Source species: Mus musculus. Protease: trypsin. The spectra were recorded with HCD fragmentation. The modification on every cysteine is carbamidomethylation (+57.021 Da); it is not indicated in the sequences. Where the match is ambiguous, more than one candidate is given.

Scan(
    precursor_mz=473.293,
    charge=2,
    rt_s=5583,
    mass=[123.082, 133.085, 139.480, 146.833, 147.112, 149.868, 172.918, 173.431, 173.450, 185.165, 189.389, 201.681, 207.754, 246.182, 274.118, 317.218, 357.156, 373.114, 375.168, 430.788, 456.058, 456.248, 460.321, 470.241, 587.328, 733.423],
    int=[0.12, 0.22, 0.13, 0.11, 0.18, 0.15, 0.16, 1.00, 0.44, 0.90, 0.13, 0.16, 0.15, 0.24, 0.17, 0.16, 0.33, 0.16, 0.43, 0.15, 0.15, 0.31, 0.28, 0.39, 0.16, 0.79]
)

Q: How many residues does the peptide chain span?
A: Number of residues: 8.

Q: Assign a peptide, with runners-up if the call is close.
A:
1) IVSWTLVK (0.98)

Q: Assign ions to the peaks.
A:
ion	m/z
a2	185.17
y6	733.42
int(SWT)	375.17
int(SWT-H2O)	357.16
y4	460.32
y2	246.18
y1	147.11
b5	587.33

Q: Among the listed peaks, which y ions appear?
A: y1, y2, y4 and y6.

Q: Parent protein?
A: Dynein axonemal intermediate chain 1 (Dnai1, Q8C0M8), residues 461 to 468.

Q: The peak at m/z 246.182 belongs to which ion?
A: Identity of m/z 246.182: y2 - the last 2 residues (VK), charge 1+.

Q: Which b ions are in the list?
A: b5.